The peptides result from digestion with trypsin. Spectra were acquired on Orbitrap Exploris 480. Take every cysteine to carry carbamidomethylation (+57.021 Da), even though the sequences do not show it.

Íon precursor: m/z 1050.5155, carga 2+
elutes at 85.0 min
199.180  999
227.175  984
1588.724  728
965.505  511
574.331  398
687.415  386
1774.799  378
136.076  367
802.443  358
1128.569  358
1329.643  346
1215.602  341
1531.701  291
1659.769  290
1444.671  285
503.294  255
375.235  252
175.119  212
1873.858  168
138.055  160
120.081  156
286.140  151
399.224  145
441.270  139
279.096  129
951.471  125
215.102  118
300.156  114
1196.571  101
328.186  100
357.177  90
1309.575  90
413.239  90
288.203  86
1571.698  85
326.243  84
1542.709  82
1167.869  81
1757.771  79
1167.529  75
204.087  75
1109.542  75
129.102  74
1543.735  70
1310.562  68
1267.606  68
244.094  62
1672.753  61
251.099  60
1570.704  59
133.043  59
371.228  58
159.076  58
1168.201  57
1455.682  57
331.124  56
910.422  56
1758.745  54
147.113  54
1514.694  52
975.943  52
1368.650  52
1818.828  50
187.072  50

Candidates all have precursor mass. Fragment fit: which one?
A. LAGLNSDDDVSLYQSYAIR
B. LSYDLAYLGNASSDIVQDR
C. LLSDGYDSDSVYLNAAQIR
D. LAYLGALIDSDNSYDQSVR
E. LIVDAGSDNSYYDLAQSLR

Answer: E

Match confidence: 0.99
Fragment ions:
- 175.12: y1+ +R
- 288.20: y2+ +L
- 375.24: y3+ +S
- 503.29: y4+ +Q
- 574.33: y5+ +A
- 687.42: y6+ +L
- 802.44: y7+ +D
- 965.51: y8+ +Y
- 1128.57: y9+ +Y
- 1215.60: y10+ +S
- 1329.64: y11+ +N
- 1444.67: y12+ +D
- 1531.70: y13+ +S
- 1588.72: y14+ +G
- 1659.77: y15+ +A
- 1774.80: y16+ +D
- 1873.86: y17+ +V
- 227.18: b2+ +LI
- 326.24: b3+ +V
- 441.27: b4+ +D
- 1570.70: y14-H2O+
- 1571.70: y14-NH3+
- 1757.77: y16-NH3+
- 199.18: a2+
- 159.08: DA-CO internal
- 187.07: DA internal
- 215.10: VD internal
- 244.09: DAG internal
- 279.10: YD internal
- 286.14: VDA internal
- 300.16: DLA internal
- 328.19: IVD internal
- 331.12: DAGS internal
- 399.22: IVDA internal
- 136.08: imm. Y